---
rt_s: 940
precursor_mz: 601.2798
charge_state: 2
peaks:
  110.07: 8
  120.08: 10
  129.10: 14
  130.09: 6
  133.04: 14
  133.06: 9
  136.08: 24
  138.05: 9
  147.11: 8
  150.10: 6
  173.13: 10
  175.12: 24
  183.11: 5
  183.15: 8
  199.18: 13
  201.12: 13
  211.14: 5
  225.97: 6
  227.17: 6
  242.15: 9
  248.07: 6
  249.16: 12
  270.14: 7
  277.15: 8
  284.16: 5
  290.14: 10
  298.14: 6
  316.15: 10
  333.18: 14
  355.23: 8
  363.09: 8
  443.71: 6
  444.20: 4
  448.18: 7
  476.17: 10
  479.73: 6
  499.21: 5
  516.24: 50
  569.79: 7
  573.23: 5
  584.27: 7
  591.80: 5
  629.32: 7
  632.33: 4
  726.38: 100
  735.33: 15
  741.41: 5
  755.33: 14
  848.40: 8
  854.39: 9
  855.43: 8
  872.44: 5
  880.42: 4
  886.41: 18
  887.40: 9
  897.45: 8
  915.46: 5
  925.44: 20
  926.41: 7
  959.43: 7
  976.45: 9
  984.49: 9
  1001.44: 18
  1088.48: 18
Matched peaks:
- y1+, 175.12
- y2+, 290.14
- y4+, 516.24
- y5+, 629.32
- y6+, 726.38
- y7+, 886.41
- y7++, 443.71
- y8+, 1001.44
- y9+, 1088.48
- b2+, 201.12
- b3+, 316.15
- b4+, 476.17
- b5+, 573.23
- y4-NH3+, 499.21
- b2-H2O+, 183.11
- b3-H2O+, 298.14
- a2+, 173.13
- int. PI-CO, 183.15
- int. PI, 211.14
- int. SDC(+57.02), 363.09
- imm C(cam), 133.04
Peptide matches: {"LSDC(+57.02)PIPEDR": "99%"}
Mods: carbamidomethylation on C4
Bonds covered: 8 of 9

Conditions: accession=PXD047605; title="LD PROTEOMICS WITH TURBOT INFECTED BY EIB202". The sample comes from Scophthalmus maximus. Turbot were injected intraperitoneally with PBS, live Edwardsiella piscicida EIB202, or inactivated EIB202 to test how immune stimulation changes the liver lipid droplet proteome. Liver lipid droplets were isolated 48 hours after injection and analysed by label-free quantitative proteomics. Sample conditions: material: liver lipid droplets; time: 48 hours post-injection; treatment: PBS injection (control). The peptides come from proteins digested with trypsin. MS instrument: Q Exactive HF | fragmentation: HCD.